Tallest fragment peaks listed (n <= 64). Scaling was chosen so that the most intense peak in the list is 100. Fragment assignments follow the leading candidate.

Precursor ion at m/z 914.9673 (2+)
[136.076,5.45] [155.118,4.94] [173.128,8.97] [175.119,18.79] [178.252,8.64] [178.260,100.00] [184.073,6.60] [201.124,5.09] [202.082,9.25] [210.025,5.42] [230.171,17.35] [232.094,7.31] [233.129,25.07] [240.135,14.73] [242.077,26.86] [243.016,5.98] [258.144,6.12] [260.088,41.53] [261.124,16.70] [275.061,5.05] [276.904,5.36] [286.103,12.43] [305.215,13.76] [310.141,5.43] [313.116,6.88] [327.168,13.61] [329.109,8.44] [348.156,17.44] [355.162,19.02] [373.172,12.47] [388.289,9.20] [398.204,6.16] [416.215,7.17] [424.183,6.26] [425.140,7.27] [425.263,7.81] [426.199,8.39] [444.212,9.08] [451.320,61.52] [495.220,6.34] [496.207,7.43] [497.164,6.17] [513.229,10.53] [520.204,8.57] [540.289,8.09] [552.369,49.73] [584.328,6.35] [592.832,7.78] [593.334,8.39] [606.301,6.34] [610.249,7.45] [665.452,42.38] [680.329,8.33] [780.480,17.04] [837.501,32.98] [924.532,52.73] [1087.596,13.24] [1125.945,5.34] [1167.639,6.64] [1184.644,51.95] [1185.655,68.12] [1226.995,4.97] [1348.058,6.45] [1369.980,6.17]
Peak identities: 451.320 [y1 +K(+304.21)]; 552.369 [y2 +T]; 665.452 [y3 +L]; 780.480 [y4 +D]; 837.501 [y5 +G]; 924.532 [y6 +S]; 1087.596 [y7 +Y]; 1184.644 [y8 +P]; 592.832 [y8^2]; 260.088 [b3 +DGS]; 373.172 [b4 +L]; 444.212 [b5 +A]; 242.077 [b3-H2O]; 355.162 [b4-H2O]; 426.199 [b5-H2O]; 513.229 [b6-H2O]; 232.094 [a3]; 416.215 [a5]; 173.128 [SL-CO internal]; 184.073 [SN-H2O internal]; 201.124 [SL internal]; 202.082 [SN internal]; 233.129 [PY-CO internal]; 240.135 [GSL-H2O internal]; 258.144 [GSL internal]; 261.124 [PY internal]; 348.156 [PYS internal]; 520.204 [PYSGD internal]; 136.076 [immonium Y]; 305.215 [tag ion]; 593.334 [y8^2 13C]; 1185.655 [y8 13C]
Best match: DGSLASNPYSGDLTK(+304.21)
Estimated confidence: 99%
Next best: none in contention
Mods: a TMTpro tag on K15
Molecular formula: C72[13C]7H126N18[15N]2O29
Error: +1.4 ppm
Matched intensity: 67%
Backbone bonds with an ion: 11 of 14
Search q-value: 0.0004

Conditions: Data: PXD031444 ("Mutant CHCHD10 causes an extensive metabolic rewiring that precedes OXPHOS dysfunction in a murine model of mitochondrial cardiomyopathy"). The sample comes from Mus musculus. Sample conditions: material: heart. enzyme=trypsin. The instrument in this experiment was Orbitrap Fusion Lumos; ions were fragmented by HCD.